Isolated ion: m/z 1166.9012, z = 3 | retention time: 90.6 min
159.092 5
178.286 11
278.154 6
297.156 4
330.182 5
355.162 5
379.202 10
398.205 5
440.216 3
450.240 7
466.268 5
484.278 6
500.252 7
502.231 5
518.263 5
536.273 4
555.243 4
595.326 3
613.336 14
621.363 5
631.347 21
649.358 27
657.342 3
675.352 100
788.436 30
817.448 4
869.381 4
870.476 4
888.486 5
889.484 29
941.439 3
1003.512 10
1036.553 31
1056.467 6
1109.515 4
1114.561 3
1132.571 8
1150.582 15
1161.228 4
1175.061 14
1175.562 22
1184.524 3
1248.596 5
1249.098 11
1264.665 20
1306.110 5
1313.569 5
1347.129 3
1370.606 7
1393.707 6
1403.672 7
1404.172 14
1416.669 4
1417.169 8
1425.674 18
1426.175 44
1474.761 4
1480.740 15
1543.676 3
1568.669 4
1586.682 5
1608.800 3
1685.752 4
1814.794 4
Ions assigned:
| m/z | ion |
|---|---|
| 278.154 | y2 |
| 379.202 | y3 |
| 450.240 | y4 |
| 675.352 | y6 |
| 788.436 | y7 |
| 889.484 | y8 |
| 1036.553 | y9 |
| 1264.665 | y11 |
| 1393.707 | y12 |
| 1480.740 | y13 |
| 1608.800 | y14 |
| 1175.061 | y20²⁺ |
| 1248.596 | y21²⁺ |
| 1306.110 | y22²⁺ |
| 1425.674 | y25²⁺ |
| 536.273 | b5 |
| 649.358 | b6 |
| 817.448 | b8 |
| 888.486 | b9 |
| 1003.512 | b10 |
| 1150.582 | b11 |
| 1474.761 | b14 |
| 657.342 | y6-H2O |
| 1416.669 | y25-H2O²⁺ |
| 1417.169 | y25-NH3²⁺ |
| 330.182 | b3-H2O |
| 518.263 | b5-H2O |
| 631.347 | b6-H2O |
| 870.476 | b9-H2O |
| 1132.571 | b11-H2O |
| 621.363 | a6 |
| 1161.228 | p-NH3³⁺ |
| 297.156 | int PQA |
| 355.162 | int PAAD |
| 398.205 | int PQAT |
| 440.216 | int PNLD |
| 502.231 | int PAADF |
| 555.243 | int PNLDD |
| 159.092 | immonium W |
| 1175.562 | y20²⁺+i |
| 1249.098 | y21²⁺+i |
| 1426.175 | y25²⁺+i |
Peptide matches: {"FSLSTLPAADFPNLDDWQSEVEFTLPQATMK": "firm, 99%"}
Mods: none | Chemical formula: C159H236N36O51S | Calculated monoisotopic mass: 3497.6701 Da | Mass error: +3.3 ppm | Cleavages seen: 18 of 30 | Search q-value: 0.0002 | Organism: Escherichia coli | Observed mass: 3497.682 Da | Stretches of unproven order: F1-T5, P7-A8, P12-L14, D15-W17, V21-E22, P26-Q27, M30-K31

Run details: The sample material stems from Escherichia coli. Sample conditions: fraction: peptide SEC fraction 6. Proteins were cut into peptides with trypsin. Acquisition: HCD on Orbitrap Fusion Lumos.